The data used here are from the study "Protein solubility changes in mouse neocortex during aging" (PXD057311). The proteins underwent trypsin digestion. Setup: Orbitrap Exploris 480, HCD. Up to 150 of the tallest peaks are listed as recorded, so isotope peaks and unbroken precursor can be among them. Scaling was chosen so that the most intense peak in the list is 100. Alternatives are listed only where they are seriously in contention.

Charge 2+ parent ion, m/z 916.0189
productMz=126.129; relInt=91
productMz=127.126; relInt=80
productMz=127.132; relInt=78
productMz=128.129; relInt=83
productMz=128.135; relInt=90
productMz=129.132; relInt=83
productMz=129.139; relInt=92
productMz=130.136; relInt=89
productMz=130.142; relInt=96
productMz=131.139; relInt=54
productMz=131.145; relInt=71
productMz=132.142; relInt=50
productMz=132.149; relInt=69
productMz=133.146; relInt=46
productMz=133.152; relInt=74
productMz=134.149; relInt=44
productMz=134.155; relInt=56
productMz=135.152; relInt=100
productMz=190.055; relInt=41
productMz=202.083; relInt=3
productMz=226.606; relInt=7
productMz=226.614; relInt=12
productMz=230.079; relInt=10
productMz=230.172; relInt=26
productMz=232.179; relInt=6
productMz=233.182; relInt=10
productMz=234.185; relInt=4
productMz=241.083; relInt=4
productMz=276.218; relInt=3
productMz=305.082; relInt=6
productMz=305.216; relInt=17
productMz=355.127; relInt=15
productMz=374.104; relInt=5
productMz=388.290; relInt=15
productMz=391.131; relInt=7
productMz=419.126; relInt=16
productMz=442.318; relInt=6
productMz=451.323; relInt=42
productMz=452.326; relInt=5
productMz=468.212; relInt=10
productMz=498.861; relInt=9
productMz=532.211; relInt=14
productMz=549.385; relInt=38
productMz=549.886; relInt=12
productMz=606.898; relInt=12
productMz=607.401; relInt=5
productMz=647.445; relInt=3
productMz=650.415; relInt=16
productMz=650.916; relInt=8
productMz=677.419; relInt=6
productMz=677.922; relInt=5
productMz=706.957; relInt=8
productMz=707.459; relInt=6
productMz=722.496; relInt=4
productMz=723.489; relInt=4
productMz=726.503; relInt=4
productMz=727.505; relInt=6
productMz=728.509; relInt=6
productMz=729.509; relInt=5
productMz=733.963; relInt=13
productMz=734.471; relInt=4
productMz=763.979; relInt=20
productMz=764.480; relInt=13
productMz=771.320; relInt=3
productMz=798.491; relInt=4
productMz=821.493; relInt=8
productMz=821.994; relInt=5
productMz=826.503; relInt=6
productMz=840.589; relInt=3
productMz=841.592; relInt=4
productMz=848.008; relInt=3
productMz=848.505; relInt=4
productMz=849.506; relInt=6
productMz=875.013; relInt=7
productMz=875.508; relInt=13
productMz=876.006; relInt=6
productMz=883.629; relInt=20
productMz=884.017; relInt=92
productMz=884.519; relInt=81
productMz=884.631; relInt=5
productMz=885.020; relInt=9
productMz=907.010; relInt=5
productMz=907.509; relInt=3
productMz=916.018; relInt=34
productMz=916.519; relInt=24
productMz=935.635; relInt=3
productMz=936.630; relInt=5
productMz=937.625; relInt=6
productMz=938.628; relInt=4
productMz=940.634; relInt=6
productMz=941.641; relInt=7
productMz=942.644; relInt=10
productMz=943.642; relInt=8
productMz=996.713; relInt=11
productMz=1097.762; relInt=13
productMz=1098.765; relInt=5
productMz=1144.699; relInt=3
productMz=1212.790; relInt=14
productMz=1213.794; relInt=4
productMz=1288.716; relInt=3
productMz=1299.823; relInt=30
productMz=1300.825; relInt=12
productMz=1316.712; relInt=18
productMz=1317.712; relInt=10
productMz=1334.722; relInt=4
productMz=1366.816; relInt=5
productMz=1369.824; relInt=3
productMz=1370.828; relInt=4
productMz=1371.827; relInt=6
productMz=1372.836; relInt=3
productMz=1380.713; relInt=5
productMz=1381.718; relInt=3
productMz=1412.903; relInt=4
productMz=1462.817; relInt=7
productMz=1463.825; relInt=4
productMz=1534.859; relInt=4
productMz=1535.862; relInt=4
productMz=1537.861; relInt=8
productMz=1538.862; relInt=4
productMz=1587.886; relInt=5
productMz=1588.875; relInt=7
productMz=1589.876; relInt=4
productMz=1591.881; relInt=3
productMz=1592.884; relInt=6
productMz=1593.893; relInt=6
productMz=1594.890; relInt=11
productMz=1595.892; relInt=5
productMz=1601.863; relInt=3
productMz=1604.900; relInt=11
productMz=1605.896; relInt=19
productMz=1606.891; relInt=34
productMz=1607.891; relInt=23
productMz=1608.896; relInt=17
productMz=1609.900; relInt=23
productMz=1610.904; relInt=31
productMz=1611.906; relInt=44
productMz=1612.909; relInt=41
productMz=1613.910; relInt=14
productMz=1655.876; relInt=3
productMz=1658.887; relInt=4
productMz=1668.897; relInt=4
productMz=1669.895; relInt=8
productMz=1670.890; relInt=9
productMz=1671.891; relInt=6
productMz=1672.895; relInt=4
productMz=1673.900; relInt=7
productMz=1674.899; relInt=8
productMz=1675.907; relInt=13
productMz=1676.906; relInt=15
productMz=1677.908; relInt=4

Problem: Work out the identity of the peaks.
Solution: 451.323 is y1; 883.629 is y2; 996.713 is y3; 1097.762 is y4; 1212.790 is y5; 606.898 is y5²⁺; 1299.823 is y6; 650.415 is y6²⁺; 1412.903 is y7; 706.957 is y7²⁺; 763.979 is y8²⁺; 821.493 is y9²⁺; 190.055 is b1; 305.082 is b2; 419.126 is b3; 532.211 is b4; 1380.713 is b9; 241.083 is b2-CH4SO; 355.127 is b3-CH4SO; 468.212 is b4-CH4SO; 771.320 is b7-CH4SO; 1316.712 is b9-CH4SO; 391.131 is a3; 884.017 is prec-CH4SO²⁺; 907.010 is prec-H2O²⁺; 916.018 is prec²⁺; 647.445 is int. TLK[TMTpro]; 305.216 is cleaved tag; 126.129 is tag reporter; 127.126 is tag reporter; 127.132 is tag reporter; 128.129 is tag reporter; 128.135 is tag reporter; 129.132 is tag reporter; 129.139 is tag reporter; 130.136 is tag reporter; 130.142 is tag reporter; 131.139 is tag reporter; 131.145 is tag reporter; 132.142 is tag reporter; 132.149 is tag reporter; 133.146 is tag reporter; 133.152 is tag reporter; 134.149 is tag reporter; 134.155 is tag reporter; 135.152 is tag reporter; 452.326 is y1 M+1; 607.401 is y5²⁺ M+1; 650.916 is y6²⁺ M+1; 707.459 is y7²⁺ M+1; 764.480 is y8²⁺ M+1; 821.994 is y9²⁺ M+1; 884.519 is prec-CH4SO²⁺ M+1; 884.631 is y2 M+1; 885.020 is prec-CH4SO²⁺ M+2; 907.509 is prec-H2O²⁺ M+1; 916.519 is prec²⁺ M+1; 1098.765 is y4 M+1; 1213.794 is y5 M+1; 1300.825 is y6 M+1; 1317.712 is b9-CH4SO M+1; 1381.718 is b9 M+1

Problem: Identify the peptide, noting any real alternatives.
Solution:
1. [Acetyl]-M[Oxidation]DNLSDTLK[TMTpro]K[TMTpro] | 99%

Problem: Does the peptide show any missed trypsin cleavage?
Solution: Missed cleavage count: 1; located after K9.